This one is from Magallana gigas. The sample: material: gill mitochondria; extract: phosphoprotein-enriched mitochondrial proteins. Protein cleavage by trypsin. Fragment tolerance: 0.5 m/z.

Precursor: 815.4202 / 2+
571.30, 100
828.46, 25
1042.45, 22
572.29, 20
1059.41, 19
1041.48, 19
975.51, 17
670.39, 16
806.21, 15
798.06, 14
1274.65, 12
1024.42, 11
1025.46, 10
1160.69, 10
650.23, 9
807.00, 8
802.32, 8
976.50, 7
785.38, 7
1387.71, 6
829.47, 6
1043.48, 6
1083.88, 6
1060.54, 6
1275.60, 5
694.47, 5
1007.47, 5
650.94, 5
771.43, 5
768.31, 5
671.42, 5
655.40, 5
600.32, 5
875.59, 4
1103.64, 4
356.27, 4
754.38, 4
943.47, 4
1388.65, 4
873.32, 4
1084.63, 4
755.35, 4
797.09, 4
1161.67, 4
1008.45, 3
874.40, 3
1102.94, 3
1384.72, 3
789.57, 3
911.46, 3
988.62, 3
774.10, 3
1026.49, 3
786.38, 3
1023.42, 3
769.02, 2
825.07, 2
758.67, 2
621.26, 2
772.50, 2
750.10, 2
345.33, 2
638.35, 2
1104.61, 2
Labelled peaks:
  345.33 y3 +VAR
  571.30 y5 +PE
  670.39 y6 +V
  771.43 y7 +T
  828.46 y8 +G
  975.51 y9 +F
  1103.64 y10 +Q
  1160.69 y11 +G
  1274.65 y12 +N
  1387.71 y13 +L
  694.47 y13²⁺
  356.27 b3 +NQL
  655.40 b6 +NGQ
  802.32 b7 +F
  1059.41 b10 +GTV
  1384.72 b13 +PEV
  754.38 y7-NH3
  638.35 b6-NH3
  785.38 b7-NH3
  943.47 b9-NH3
  1041.48 b10-H2O
  1042.45 b10-NH3
  806.21 prec-H2O²⁺
  572.29 y5 isotope
  671.42 y6 isotope
  772.50 y7 isotope
  786.38 b7-NH3 isotope
  829.47 y8 isotope
  976.50 y9 isotope
  1043.48 b10-NH3 isotope
  1060.54 b10 isotope
  1104.61 y10 isotope
  1161.67 y11 isotope
  1275.60 y12 isotope
  1388.65 y13 isotope
Sequence: NQLNGQFGTVPEVAR (near certain, 99%)
Modified residues: none; Chemical formula: C70H112N22O23; Measured neutral mass: 1628.826 Da